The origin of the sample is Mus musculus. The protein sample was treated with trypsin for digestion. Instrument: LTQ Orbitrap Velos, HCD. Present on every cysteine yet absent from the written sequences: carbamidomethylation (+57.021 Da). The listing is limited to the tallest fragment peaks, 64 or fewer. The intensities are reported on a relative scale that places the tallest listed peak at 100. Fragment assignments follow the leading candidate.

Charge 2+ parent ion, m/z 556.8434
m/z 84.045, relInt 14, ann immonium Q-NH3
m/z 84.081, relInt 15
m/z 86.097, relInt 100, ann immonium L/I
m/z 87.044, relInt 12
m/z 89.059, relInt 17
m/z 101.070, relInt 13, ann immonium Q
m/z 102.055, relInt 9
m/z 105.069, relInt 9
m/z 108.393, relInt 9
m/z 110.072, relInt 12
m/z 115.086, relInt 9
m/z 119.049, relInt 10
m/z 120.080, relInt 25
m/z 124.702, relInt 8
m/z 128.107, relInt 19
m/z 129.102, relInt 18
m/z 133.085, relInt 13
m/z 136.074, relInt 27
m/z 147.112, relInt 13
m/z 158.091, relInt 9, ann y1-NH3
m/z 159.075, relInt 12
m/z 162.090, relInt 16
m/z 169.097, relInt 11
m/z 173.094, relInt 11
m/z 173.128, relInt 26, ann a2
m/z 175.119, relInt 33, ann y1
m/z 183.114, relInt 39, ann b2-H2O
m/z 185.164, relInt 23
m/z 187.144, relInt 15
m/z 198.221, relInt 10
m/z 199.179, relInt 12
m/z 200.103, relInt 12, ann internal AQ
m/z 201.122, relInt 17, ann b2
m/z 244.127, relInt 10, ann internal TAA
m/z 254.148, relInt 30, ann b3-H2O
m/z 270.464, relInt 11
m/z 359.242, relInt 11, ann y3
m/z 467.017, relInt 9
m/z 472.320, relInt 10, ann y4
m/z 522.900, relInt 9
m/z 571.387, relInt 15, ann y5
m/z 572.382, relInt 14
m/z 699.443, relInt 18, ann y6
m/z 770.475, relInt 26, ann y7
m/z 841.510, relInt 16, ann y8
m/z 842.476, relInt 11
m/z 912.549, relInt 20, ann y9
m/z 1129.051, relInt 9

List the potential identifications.
VTAAAQVLLAR
How sure: secure, 99%